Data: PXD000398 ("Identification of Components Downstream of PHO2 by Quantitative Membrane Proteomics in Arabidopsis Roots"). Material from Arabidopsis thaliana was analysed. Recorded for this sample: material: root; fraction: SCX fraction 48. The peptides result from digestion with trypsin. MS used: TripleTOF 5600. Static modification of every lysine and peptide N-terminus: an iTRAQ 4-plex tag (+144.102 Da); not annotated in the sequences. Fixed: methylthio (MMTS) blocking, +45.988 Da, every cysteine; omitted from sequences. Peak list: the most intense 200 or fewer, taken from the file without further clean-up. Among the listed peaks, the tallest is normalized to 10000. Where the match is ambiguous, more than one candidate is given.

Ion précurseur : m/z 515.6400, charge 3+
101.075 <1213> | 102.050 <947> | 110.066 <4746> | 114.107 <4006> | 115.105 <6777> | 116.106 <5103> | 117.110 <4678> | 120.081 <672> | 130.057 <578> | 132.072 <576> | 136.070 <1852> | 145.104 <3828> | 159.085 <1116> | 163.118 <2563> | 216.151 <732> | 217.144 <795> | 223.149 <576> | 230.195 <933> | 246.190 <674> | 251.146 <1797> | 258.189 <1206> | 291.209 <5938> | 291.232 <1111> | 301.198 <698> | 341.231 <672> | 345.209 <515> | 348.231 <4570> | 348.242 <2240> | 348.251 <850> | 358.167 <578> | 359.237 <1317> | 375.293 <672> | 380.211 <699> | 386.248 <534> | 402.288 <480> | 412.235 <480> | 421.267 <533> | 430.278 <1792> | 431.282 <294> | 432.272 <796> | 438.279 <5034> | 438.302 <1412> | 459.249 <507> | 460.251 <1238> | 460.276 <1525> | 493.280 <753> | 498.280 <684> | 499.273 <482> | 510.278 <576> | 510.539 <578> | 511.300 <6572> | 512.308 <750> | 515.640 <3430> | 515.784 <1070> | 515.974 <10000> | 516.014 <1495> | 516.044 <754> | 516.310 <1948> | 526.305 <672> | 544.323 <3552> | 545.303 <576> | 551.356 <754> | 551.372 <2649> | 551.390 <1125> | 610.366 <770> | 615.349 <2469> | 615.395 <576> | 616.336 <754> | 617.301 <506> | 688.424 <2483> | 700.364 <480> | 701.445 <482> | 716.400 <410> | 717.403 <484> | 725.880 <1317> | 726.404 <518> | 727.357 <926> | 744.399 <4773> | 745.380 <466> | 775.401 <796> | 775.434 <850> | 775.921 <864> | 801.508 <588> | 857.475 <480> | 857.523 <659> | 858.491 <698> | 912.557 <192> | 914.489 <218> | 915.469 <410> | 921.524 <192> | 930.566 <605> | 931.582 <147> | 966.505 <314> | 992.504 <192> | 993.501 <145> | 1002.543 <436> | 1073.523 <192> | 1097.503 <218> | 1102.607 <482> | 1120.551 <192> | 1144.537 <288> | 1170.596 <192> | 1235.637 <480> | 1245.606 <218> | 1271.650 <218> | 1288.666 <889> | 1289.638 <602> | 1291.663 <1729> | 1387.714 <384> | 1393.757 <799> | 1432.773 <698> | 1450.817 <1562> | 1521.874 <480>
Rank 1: LTANAEIHLFK - 0.99
Formula: C66[13C]6H117N17[15N]2O18
Theoretical neutral mass: 1543.8966 Da
Mass error: +1.0 ppm
Intensity explained: 46%
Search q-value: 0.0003
Protein match: Eukaryotic translation initiation factor isoform 4E (EIF(ISO)4E, O04663)
Annotation: 291.209 -> y_1; 438.279 -> y_2; 551.372 -> y_3; 688.424 -> y_4; 801.508 -> y_5; 930.566 -> y_6; 258.189 -> b_1; 359.237 -> b_2; 430.278 -> b_3; 544.323 -> b_4; 615.349 -> b_5; 744.399 -> b_6; 857.475 -> b_7; 912.557 -> y_6-H2O; 341.231 -> b_2-H2O; 526.305 -> b_4-H2O; 726.404 -> b_6-H2O; 727.357 -> b_6-NH3; 545.303 -> b_9-H2O^2+; 230.195 -> a_1; 402.288 -> a_3; 716.400 -> a_6; 515.640 -> precursor^3+; 511.300 -> int(IHLF); 120.081 -> Imm-F; 114.107 -> reporter; 115.105 -> reporter; 116.106 -> reporter; 117.110 -> reporter; 431.282 -> b_3 isotope